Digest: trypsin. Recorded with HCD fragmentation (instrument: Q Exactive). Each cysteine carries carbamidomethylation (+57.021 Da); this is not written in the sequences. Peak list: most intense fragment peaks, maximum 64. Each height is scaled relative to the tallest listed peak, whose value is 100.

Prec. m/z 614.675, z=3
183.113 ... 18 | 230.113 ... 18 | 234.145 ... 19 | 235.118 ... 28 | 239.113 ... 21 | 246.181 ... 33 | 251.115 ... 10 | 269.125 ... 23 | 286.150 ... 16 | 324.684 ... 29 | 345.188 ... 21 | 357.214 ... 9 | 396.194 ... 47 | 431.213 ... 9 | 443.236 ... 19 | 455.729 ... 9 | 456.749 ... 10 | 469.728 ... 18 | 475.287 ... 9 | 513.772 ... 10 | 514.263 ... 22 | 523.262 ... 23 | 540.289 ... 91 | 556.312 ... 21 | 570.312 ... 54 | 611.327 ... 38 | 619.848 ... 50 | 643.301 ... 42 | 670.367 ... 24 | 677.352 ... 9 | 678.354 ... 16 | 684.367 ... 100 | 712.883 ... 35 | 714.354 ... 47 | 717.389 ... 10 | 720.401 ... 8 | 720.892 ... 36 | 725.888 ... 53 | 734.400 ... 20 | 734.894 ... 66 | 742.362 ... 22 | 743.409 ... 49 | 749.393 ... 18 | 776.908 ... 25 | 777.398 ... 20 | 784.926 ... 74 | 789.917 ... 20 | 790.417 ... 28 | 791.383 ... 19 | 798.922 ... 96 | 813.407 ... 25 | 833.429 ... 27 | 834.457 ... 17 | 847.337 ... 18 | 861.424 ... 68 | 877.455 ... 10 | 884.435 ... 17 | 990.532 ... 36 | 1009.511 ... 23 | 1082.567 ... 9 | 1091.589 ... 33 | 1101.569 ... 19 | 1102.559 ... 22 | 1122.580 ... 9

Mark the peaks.
246.181 [y2 +VK], 475.287 [y4 +TQ], 286.150 [b2 +ER], 514.263 [b4 +VE], 643.301 [b5 +E], 456.749 [b7^2+ +LR], 513.772 [b8^2+ +N], 570.312 [b9^2+ +I], 619.848 [b10^2+ +V], 684.367 [b11^2+ +E], 734.894 [b12^2+ +T], 798.922 [b13^2+ +Q], 357.214 [y3-NH3], 720.401 [y12-H2O^2+], 720.892 [y12-NH3^2+], 269.125 [b2-NH3], 1009.511 [b8-NH3], 1122.580 [b9-NH3], 611.327 [b10-NH3^2+], 725.888 [b12-H2O^2+], 789.917 [b13-H2O^2+], 790.417 [b13-NH3^2+], 230.113 [internal-TQ]

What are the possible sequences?
ERVEELRNIVETQVK
Confidence: firm
Runners-up: none in contention

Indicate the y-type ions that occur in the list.
y2 and y4.

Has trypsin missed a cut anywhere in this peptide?
Cleavage was missed after R2 and R7, for a total of 2.

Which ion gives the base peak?
mz=684.367; ion=b11^2+; description=the first 11 residues (ERVEELRNIVE), charge 2+

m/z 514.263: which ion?
The peak at m/z 514.263 is the ion b4, which here means the first 4 residues (ERVE), charge 1+.